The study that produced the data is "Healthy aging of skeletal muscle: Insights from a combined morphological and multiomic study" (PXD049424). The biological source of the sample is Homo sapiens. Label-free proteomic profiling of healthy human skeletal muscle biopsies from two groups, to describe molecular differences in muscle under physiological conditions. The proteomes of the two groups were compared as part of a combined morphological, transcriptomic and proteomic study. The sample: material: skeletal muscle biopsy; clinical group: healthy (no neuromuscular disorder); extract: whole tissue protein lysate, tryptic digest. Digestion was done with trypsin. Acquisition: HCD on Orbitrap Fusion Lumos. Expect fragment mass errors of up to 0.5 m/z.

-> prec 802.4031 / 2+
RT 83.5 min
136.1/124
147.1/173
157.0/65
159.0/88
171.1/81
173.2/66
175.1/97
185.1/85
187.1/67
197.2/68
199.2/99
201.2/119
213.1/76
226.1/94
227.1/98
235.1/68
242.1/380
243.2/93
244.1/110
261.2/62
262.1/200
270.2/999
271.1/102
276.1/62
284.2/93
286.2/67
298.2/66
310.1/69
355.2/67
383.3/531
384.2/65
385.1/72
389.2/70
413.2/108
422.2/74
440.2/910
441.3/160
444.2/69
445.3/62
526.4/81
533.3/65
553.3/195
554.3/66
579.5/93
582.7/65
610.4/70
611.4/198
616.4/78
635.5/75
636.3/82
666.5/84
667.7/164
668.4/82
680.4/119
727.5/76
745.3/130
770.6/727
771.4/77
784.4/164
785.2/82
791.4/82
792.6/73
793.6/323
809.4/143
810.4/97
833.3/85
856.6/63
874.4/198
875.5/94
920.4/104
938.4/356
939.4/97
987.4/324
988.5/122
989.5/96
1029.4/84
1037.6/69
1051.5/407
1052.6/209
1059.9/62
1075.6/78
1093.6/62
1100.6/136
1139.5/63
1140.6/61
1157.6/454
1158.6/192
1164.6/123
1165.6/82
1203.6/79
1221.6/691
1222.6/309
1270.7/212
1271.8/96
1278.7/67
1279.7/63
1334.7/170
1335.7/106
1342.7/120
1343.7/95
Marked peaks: 147.1 y1 +K | 262.1 y2 +D | 533.3 y4 +RD | 680.4 y5 +M[+15.9949] | 809.4 y6 +E | 938.4 y7 +E | 1051.5 y8 +L | 526.4 y8²⁺ | 1164.6 y9 +L | 582.7 y9²⁺ | 1221.6 y10 +G | 611.4 y10²⁺ | 1334.7 y11 +L | 157.0 b2 +[+27.9949]-AG | 270.2 b3 +L | 383.3 b4 +L | 440.2 b5 +G | 553.3 b6 +L | 666.5 b7 +L | 1342.7 b12 | 791.4 y6-H2O | 920.4 y7-H2O | 1203.6 y10-H2O | 422.2 b5-H2O | 242.1 a3 | 355.2 a4 | 793.6 parent-H2O²⁺ | 384.2 b4 iso1 | 441.3 b5 iso1 | 554.3 b6 iso1 | 810.4 y6 iso1 | 939.4 y7 iso1 | 1052.6 y8 iso1 | 1165.6 y9 iso1 | 1222.6 y10 iso1 | 1335.7 y11 iso1 | 1343.7 b12 iso1
Putative peptide: [+27.9949]-AGLLGLLEEM[+15.9949]RDDK (confidence 0.90)
Calculated mass: 1602.7923 Da
Mass error: -0.4 ppm
Explained intensity: 54%
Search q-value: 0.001
Protein: Myosin-2 (MYH2, Q9UKX2)
Residues: 773-786
Species: Homo sapiens
Observed mass: 1602.792 Da
Residues whose order the peaks leave open: A1-G2, R11-D12